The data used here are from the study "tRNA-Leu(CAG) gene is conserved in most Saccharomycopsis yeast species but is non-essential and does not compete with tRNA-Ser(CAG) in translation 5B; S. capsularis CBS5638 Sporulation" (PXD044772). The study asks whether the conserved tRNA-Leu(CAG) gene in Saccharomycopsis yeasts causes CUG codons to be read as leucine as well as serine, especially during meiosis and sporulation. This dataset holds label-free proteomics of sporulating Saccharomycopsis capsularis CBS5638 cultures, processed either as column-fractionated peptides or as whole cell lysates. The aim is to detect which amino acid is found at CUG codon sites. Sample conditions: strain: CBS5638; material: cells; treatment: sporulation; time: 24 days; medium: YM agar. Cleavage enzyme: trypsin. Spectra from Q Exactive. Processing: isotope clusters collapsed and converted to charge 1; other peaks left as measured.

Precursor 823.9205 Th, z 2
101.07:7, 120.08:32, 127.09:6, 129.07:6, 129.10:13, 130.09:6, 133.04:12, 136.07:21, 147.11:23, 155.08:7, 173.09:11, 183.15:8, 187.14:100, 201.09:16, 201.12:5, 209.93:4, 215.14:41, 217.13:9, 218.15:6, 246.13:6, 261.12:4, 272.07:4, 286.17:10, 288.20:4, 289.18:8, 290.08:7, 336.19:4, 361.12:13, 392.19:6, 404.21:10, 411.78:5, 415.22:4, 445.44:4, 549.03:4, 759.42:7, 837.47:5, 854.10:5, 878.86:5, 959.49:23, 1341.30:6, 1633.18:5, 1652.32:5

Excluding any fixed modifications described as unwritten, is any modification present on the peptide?
Yes, namely carbamidomethylation on C5 and deamidation on N12.

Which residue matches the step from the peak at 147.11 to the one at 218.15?
With a residue mass of 71.04, alanine (A) matches the gap of 71.04.

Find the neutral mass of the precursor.
Computed: 1645.826 Da. Method: (m/z − 1.00728) × 2.

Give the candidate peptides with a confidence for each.
TIAEC[+57.0215]LAEELIN[+0.9840]AAK [98%]

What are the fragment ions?
147.11: y1, 218.15: y2, 289.18: y3, 404.21: y4, 759.42: y7, 959.49: y9, 215.14: b2, 286.17: b3, 415.22: b4, 129.10: y1-H2O, 130.09: y1-NH3, 201.12: y2-NH3, 187.14: a2, 173.09: int AE-CO, 201.09: int AE, 290.08: int EC[+57.0215], 361.12: int AEC[+57.0215], 133.04: imm. C(cam)

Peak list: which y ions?
y1, y2, y3, y4, y7 and y9.

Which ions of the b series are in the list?
b2, b3 and b4.

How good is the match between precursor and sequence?
The m/z calculates to 823.9189, so the error is +1.9 ppm.

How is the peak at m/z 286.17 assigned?
The m/z 286.17 peak is b3, meaning the first 3 residues (TIA), charge 1+.